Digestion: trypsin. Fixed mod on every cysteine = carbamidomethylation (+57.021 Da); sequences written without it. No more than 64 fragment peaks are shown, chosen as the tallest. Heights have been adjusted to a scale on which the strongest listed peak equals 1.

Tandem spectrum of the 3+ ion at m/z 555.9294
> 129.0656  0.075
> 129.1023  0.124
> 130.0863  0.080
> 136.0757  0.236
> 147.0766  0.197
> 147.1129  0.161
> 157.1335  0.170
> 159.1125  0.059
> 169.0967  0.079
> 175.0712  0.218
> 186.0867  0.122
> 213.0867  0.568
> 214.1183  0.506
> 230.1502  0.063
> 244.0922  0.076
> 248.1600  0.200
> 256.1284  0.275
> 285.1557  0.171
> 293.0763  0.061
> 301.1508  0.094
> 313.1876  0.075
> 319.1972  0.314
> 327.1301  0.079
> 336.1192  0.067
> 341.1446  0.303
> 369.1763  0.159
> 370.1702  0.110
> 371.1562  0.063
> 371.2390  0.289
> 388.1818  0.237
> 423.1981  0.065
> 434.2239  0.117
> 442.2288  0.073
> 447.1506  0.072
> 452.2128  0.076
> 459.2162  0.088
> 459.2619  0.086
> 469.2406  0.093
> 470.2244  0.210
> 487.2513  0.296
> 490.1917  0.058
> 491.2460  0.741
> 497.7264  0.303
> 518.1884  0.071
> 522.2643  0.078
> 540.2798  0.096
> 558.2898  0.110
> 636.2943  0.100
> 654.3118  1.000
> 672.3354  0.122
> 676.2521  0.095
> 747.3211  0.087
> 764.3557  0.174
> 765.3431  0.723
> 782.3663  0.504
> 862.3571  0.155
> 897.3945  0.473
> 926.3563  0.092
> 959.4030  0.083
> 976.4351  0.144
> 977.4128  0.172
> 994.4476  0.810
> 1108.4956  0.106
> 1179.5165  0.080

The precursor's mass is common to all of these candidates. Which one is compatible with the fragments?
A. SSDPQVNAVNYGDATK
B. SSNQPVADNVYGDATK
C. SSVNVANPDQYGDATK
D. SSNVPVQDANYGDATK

C, i.e. SSVNVANPDQYGDATK. Matched b and y ions: 7 for A, 7 for B, 17 for C and 8 for D.

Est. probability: 0.99
Ion assignments: y6 654.3118, y9 994.4476, y5 491.2460, y7-NH3 765.3431, int(PD) 213.0867, int(VN) 214.1183, y7 782.3663, y8 897.3945, y3 319.1972, int(PDQ) 341.1446, y9(2+) 497.7264, b5 487.2513, b3-H2O 256.1284, b4 388.1818, imm Y 136.0757, b2 175.0712, b5-NH3 470.2244, y2 248.1600, a2 147.0766, y7-H2O 764.3557, y9-NH3 977.4128, int(NVA) 285.1557, y1 147.1129, y9-H2O 976.4351, y1-H2O 129.1023, b7 672.3354, int(AN) 186.0867, y4 434.2239, b6 558.2898, b4-H2O 370.1702, y10 1108.4956, y6-H2O 636.2943, b6-H2O 540.2798, int(PDQYGD) 676.2521, int(SVN) 301.1508, b5-H2O 469.2406, y1-NH3 130.0863, y11 1179.5165, int(NPD) 327.1301, int(DQ) 244.0922, int(VNV) 313.1876, int(YGD) 336.1192, b4-NH3 371.1562, y2-H2O 230.1502